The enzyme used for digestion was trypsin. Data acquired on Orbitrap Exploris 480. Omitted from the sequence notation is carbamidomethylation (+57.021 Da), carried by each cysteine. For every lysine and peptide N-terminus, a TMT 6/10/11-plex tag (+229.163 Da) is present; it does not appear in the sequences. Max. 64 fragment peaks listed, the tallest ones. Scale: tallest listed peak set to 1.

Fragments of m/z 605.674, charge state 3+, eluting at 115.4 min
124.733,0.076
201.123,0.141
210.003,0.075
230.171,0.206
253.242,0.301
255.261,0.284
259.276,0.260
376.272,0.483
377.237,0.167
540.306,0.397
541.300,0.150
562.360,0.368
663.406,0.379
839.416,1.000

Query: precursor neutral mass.
The value is 1814.000 Da, the product of (m/z − 1.00728) and 3.

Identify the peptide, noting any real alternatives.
{"FYPSDITVTWK": 0.99}

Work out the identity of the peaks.
- 201.123: int(TV)
- 230.171: intact tag
- 376.272: y1
- 377.237: b1
- 540.306: b2
- 562.360: y2
- 663.406: y3
- 839.416: b5

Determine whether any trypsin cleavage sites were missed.
No.

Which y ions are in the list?
y1, y2 and y3.

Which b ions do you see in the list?
b1, b2 and b5.